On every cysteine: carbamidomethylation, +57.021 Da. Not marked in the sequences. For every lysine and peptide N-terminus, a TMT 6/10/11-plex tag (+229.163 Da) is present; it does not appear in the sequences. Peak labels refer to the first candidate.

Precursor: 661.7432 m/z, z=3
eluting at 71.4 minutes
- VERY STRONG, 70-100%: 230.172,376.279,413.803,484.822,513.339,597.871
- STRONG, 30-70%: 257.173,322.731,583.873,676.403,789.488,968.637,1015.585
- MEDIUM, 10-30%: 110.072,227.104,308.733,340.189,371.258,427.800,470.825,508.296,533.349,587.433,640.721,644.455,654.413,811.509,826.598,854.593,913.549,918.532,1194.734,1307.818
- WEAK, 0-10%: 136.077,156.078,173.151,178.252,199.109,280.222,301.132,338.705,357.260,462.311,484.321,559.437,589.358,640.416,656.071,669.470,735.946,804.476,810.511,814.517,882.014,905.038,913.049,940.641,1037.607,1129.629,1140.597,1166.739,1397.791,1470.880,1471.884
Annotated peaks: 110.072 = immonium H; 136.077 = immonium Y; 199.109 = internal PE-CO; 227.104 = internal PE; 230.172 = cleaved tag; 257.173 = y2(2+); 301.132 = internal YH; 322.731 = b2(2+); 338.705 = y3(2+); 340.189 = internal PEL; 371.258 = b3(2+); 376.279 = y1; 427.800 = b4(2+); 484.822 = b5(2+); 508.296 = y6(2+); 513.339 = y2; 533.349 = b6(2+); 559.437 = a1; 587.433 = b1; 589.358 = b7-NH3(2+); 597.871 = b7(2+); 644.455 = b2; 654.413 = b8(2+); 656.071 = p-NH3(3+); 676.403 = y3; 735.946 = b9(2+); 789.488 = y4; 804.476 = b10(2+); 826.598 = a4; 854.593 = b4; 918.532 = y5; 940.641 = a5; 968.637 = b5; 1015.585 = y6; 1129.629 = y7; 1166.739 = a7; 1194.734 = b7; 1307.818 = b8; 1470.880 = b9; 1471.884 = b9+i
Peptide: KGPINPELYHK
Reliability: 0.99
Modified residues: only the fixed ones | Formula: C84[13C]12H154N19[15N]3O22 | Error: +7.9 ppm | Share of listed intensity explained: 77% | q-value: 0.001 | From protein: Citrate synthase (Dhaf_0903, B8FY79) | Protein positions: 24-34 | Organism: Desulfitobacterium hafniense

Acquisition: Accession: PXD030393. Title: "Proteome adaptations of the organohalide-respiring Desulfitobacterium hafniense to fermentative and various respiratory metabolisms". The biological material was derived from Desulfitobacterium hafniense DCB-2. The proteins had been digested by trypsin. The instrument in this experiment was Orbitrap Fusion Lumos; ions were fragmented by HCD.